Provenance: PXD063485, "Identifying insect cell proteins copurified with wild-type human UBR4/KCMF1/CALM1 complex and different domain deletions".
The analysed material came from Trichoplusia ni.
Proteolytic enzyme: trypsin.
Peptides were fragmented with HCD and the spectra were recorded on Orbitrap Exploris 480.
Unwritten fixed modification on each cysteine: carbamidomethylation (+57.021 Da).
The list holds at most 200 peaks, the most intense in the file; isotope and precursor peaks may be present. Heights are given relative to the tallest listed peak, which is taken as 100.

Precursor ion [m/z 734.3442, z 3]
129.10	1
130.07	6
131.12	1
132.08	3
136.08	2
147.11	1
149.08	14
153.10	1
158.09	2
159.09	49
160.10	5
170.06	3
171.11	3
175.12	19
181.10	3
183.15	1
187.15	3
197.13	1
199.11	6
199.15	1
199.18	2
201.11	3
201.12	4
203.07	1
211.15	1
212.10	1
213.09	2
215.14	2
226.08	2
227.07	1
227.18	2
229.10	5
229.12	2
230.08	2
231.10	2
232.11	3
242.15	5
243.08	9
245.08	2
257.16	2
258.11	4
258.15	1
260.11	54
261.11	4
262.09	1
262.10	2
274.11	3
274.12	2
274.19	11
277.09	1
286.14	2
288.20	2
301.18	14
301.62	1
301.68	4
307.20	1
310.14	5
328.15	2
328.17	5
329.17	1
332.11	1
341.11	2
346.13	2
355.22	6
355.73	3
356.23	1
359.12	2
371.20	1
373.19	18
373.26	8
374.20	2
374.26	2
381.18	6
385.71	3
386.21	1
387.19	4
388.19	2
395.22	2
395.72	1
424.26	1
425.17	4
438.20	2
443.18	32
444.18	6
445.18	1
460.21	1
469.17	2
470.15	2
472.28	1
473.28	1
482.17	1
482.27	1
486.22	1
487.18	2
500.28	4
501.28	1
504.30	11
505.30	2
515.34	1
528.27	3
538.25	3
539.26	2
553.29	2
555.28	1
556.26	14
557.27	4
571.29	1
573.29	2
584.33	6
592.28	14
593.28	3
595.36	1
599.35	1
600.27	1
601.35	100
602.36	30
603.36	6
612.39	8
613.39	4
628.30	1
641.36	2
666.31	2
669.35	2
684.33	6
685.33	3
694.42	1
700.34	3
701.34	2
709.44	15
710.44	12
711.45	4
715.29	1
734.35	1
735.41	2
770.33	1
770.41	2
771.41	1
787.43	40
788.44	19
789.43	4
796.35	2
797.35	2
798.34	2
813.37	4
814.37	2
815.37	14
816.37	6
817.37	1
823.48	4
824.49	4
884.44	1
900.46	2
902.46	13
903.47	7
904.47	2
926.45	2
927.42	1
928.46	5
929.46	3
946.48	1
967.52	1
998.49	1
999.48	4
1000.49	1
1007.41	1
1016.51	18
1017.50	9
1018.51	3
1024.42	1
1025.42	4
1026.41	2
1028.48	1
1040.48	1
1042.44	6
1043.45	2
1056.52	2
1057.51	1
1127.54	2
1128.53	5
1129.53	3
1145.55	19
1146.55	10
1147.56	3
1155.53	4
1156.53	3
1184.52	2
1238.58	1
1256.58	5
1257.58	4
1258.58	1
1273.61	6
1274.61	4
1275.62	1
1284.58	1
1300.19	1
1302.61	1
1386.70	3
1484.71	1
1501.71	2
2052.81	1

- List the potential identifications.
  MQLPTEDLQENDWPMVVR - 90%

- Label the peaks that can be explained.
  158.09 y(1)-NH3
159.09 imm W
160.10 imm W+i
171.11 internal-PT-CO
175.12 y(1)
181.10 internal-PT-H2O
183.15 internal-LP-CO
199.11 internal-PT
199.15 internal-VV
201.11 internal-PM-CO
201.12 internal-DL-CO
211.15 internal-LP
213.09 internal-TE-H2O
227.07 internal-ED-H2O
229.10 internal-PM
229.12 internal-DL
230.08 internal-ND
231.10 internal-TE
232.11 a(2)
242.15 internal-QL
243.08 b(2)-NH3
245.08 internal-ED
257.16 y(2)-NH3
258.11 internal-QE
260.11 b(2)
261.11 b(2)+i
274.19 y(2)
301.18 y(5)^2
301.68 y(5)^2+i
310.14 internal-PTE-H2O
328.15 internal-PTE
328.17 internal-PMV
329.17 internal-PMV+i
341.11 internal-END-H2O
346.13 internal-TED
359.12 internal-END
371.20 internal-LQE
373.19 b(3)
373.26 y(3)
374.20 b(3)+i
374.26 y(3)+i
385.71 y(6)-NH3^2
386.21 y(6)-NH3^2+i
443.18 internal-PTED
444.18 internal-PTED+i
445.18 internal-PTED+2i
486.22 internal-EDLQ
487.18 internal-QEND
504.30 y(4)
505.30 y(4)+i
553.29 b(5)-H2O
556.26 internal-PTEDL
557.27 internal-PTEDL+i
571.29 b(5)
584.33 y(5)-NH3
601.35 y(5)
602.36 y(5)+i
603.36 y(5)+2i
628.30 y(10)-H2O^2
684.33 internal-PTEDLQ
685.33 internal-PTEDLQ+i
700.34 b(6)
701.34 b(6)+i
787.43 y(6)
788.44 y(6)+i
797.35 b(7)-H2O
798.34 b(7)-NH3
815.37 b(7)
816.37 b(7)+i
817.37 b(7)+2i
884.44 y(7)-H2O
900.46 a(8)
902.46 y(7)
903.47 y(7)+i
904.47 y(7)+2i
928.46 b(8)
929.46 b(8)+i
998.49 y(8)-H2O
999.48 y(8)-NH3
1000.49 y(8)-NH3+i
1016.51 y(8)
1017.50 y(8)+i
1018.51 y(8)+2i
1056.52 b(9)
1127.54 y(9)-H2O
1128.53 y(9)-NH3
1129.53 y(9)-NH3+i
1145.55 y(9)
1146.55 y(9)+i
1147.56 y(9)+2i
1256.58 y(10)-NH3
1257.58 y(10)-NH3+i
1258.58 y(10)-NH3+2i
1273.61 y(10)
1274.61 y(10)+i
1275.62 y(10)+2i
1386.70 y(11)
1501.71 y(12)

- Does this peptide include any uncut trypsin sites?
  Missed sites: 0.

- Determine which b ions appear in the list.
  b2, b3, b5, b6, b7, b8 and b9.

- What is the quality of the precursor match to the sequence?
  The computed m/z is 734.3504; the error is therefore -8.4 ppm.

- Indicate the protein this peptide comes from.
  Rho GTPase-activating protein 190 isoform X1 (LOC113498072, A0A7E5VZJ4), residues 352 to 369.